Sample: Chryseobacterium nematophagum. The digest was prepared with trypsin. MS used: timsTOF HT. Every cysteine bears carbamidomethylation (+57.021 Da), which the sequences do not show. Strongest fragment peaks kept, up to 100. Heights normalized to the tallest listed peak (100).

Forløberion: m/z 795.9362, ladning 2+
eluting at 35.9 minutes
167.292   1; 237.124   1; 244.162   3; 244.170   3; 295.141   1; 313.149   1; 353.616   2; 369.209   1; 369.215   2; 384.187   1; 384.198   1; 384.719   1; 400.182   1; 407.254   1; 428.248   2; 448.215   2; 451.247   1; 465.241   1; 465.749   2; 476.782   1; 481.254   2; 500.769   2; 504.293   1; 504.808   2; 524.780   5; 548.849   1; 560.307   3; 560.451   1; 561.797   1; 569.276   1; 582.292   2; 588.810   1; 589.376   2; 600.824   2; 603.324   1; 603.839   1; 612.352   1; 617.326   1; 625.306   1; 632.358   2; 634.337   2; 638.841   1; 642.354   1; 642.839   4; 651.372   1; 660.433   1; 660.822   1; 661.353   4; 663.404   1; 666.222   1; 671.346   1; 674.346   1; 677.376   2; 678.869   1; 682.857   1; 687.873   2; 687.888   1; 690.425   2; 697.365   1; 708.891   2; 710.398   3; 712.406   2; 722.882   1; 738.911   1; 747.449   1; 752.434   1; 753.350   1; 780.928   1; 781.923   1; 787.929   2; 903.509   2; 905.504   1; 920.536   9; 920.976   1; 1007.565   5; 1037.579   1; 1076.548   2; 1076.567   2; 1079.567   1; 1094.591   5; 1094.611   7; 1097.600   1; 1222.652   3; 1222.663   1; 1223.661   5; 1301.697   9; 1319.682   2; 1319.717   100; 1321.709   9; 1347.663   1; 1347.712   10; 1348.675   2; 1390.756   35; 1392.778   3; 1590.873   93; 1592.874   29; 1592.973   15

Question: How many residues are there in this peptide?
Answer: Residue count: 14.

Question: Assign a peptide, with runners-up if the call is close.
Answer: SLAPQSSPIRYFPK (99%)

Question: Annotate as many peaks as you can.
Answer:
y2	244.162
b4	369.215
int. APQS	384.187
int. PQSS	400.182
y8++	504.293
b11++	600.824
y10-NH3++	603.324
b7	671.346
b12++	674.346
int. PIRYF	677.376
y5	710.398
b13++	722.882
y13++	752.434
y7-NH3	903.509
y7	920.536
y8	1007.565
b10	1037.579
y9	1094.591
y10	1222.663
y11-H2O	1301.697
y11	1319.717
b12	1347.712
y12	1390.756
parent	1590.873

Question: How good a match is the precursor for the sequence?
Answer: A theoretical m/z of 795.9356 puts the error at +0.8 ppm.

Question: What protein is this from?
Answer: T9SS C-terminal target domain-containing protein (D1632_17435, A0A3M7L7U5), residues 476 to 489.

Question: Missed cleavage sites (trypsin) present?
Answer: 1 altogether: after R10.